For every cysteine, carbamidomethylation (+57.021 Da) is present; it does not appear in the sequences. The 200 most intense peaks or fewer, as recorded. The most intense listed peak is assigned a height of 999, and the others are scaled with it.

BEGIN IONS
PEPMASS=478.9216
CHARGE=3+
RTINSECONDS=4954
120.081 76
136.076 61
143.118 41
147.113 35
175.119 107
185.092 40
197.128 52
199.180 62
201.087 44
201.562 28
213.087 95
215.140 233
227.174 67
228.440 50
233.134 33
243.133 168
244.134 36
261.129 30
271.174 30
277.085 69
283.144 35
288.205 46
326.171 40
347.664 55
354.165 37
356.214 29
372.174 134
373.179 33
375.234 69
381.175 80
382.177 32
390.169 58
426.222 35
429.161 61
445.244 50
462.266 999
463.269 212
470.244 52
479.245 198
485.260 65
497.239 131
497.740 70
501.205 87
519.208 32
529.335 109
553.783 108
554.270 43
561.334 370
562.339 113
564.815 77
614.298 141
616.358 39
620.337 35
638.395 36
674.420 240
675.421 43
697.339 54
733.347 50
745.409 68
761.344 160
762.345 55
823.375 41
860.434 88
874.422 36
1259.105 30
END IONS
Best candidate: LEELEM[Oxidation]LVSSLR
Reliability: confident
Modifications: oxidation on M6 | Molecular formula: C61H107N15O22S | Theoretical neutral mass: 1433.7436 Da | Error: -0.4 ppm | Bonds covered: 10 of 11
Ion assignments: [(175.12, "y(1)+"), (215.14, "a(2)+"), (233.13, "internal M[Oxidation]L-CO"), (243.13, "b(2)+"), (244.13, "b(2)+ M+1"), (261.13, "internal M[Oxidation]L"), (271.17, "y(2)-NH3+"), (277.09, "internal EM[Oxidation]"), (288.21, "y(2)+"), (354.17, "b(3)-H2O+"), (372.17, "b(3)+"), (373.18, "b(3)+ M+1"), (375.23, "y(3)+"), (390.17, "internal LEM[Oxidation]"), (445.24, "y(4)-NH3+"), (462.27, "y(4)+"), (463.27, "y(4)+ M+1"), (485.26, "b(4)+"), (519.21, "internal ELEM[Oxidation]"), (561.33, "y(5)+"), (562.34, "y(5)+ M+1"), (614.30, "b(5)+"), (674.42, "y(6)+"), (675.42, "y(6)+ M+1"), (697.34, "b(6)-CH4SO+"), (733.35, "a(6)+"), (761.34, "b(6)+"), (762.35, "b(6)+ M+1"), (874.42, "b(7)+")]

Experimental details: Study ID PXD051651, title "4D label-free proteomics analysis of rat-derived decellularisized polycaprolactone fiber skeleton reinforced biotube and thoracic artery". Organism: Rattus norvegicus. Digestion enzyme: trypsin. Fragmentation was carried out by HCD, with Orbitrap Fusion as the instrument.